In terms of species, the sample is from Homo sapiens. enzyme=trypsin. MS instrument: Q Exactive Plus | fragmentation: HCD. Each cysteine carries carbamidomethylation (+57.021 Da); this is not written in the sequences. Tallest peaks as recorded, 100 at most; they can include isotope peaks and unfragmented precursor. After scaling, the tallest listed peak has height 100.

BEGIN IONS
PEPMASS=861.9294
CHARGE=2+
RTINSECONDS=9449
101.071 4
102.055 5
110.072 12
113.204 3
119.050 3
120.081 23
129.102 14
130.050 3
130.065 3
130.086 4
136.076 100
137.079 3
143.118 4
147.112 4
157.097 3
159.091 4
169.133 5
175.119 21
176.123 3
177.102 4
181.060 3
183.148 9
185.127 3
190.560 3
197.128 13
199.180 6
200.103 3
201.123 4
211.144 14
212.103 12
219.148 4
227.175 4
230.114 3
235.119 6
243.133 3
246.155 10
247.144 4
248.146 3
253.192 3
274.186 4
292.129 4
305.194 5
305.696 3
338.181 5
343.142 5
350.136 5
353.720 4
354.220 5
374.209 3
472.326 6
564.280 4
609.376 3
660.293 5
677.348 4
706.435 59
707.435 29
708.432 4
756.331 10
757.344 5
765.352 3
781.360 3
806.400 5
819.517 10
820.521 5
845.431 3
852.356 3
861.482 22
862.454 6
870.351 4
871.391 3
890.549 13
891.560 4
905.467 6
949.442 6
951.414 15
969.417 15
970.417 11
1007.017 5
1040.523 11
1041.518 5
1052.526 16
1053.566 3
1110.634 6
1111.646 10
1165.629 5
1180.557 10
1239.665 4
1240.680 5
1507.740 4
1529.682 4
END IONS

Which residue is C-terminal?
The residue is arginine (R).

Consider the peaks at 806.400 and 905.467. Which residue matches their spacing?
The two peaks differ by 99.067; this matches valine (V), residue mass 99.068.

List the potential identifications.
SQPNMLFVEIPEYR (confidence 99%)

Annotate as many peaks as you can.
101.071 Q immonium
102.055 E immonium
120.081 F immonium
136.076 Y immonium
137.079 Y immonium isotope
175.119 y1+
176.123 y1+ isotope
338.181 y2+
343.142 internal-PNM
564.280 y4+
677.348 y5+
806.400 y6+
905.467 y7+
1052.526 y8+
1165.629 y9+
1507.740 y12+

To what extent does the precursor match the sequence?
Calculated m/z 861.9296 implies an error of -0.3 ppm.

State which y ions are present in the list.
y1, y2, y4, y5, y6, y7, y8, y9 and y12.

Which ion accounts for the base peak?
m/z 136.076 is due to Y immonium, that is, the immonium ion of tyrosine.